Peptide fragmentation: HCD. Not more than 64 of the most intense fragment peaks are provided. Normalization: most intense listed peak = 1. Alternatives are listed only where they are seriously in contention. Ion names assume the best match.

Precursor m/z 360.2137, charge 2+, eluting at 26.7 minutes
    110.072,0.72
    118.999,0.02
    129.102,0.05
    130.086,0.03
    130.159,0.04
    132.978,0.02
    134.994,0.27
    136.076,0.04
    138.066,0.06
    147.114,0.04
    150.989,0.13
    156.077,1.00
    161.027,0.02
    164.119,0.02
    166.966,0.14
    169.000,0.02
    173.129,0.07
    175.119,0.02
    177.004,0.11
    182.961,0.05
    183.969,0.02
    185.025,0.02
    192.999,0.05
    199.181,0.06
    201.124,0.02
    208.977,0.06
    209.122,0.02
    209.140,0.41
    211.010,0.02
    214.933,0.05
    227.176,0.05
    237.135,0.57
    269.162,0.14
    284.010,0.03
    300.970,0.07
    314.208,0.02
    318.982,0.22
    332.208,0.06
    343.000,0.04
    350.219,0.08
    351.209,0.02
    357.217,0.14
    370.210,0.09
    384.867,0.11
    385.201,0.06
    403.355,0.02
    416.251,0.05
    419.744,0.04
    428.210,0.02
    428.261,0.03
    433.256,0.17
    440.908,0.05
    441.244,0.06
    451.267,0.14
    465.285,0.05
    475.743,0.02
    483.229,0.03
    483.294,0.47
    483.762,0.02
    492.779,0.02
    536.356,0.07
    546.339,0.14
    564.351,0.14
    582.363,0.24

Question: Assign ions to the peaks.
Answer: 110.072 = imm H, 138.066 = y1-H2O+, 156.077 = y1+, 209.140 = a2+, 237.135 = b2+, 269.162 = y2+, 314.208 = VIT internal, 332.208 = b3-H2O+, 350.219 = b3+, 351.209 = precursor-H2O++, 370.210 = y3+, 433.256 = b4-H2O+, 451.267 = b4+, 465.285 = y4-H2O+, 483.294 = y4+, 536.356 = a5+, 546.339 = b5-H2O+, 564.351 = b5+, 582.363 = y5+

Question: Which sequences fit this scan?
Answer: HVITLH
Probability: 98%
Lower-ranked matches: none close